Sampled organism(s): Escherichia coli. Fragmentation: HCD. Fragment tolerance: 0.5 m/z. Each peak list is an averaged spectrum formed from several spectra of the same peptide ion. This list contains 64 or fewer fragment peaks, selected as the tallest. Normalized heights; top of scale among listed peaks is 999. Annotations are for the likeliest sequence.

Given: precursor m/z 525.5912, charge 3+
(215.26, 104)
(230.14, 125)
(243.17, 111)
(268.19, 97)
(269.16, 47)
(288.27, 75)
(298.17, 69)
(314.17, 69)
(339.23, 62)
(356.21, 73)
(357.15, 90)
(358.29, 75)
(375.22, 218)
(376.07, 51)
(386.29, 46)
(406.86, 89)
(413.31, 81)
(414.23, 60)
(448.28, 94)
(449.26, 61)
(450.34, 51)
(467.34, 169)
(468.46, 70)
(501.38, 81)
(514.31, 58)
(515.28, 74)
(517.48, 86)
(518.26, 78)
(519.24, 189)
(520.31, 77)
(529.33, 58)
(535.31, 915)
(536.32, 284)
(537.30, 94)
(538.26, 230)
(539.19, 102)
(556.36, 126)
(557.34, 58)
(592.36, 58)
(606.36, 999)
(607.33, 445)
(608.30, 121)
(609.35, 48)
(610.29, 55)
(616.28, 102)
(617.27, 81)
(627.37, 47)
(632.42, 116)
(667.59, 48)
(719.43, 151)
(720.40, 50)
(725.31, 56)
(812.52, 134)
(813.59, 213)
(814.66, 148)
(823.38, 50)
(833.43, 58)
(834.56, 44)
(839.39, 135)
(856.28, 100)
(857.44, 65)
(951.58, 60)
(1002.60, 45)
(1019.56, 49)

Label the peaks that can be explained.
y2 +LR at 288.27 | y3 +S at 375.22 | y4 +C[Carbamidomethyl] at 535.31 | y4(2+) at 268.19 | y5 +A at 606.36 | y6 +L at 719.43 | y7 +N at 833.43 | y9 +AD at 1019.56 | b2 +EL at 243.17 | b3 +N at 357.15 | b5 +QA at 556.36 | b6 +A at 627.37 | b8 +DN at 856.28 | y9-H2O(2+) at 501.38 | b3-H2O at 339.23 | b4-H2O at 467.34 | b5-H2O at 538.26 | b7-NH3 at 725.31 | b8-NH3 at 839.39 | a2 at 215.26 | y3 M+1 at 376.07 | b4-H2O M+1 at 468.46 | y4 M+1 at 536.32 | b5-H2O M+1 at 539.19 | b5 M+1 at 557.34 | y5 M+1 at 607.33 | y6 M+1 at 720.40 | b8 M+1 at 857.44

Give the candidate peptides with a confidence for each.
ELNQAADNLAC[Carbamidomethyl]SLR
P(correct): 99%
Also possible: n/a

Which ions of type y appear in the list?
y2, y3, y4, y5, y6, y7 and y9.

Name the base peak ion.
At m/z 606.36 the ion is y5, which denotes the last 5 residues (ACSLR), charge 1+.

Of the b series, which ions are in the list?
b2, b3, b5, b6 and b8.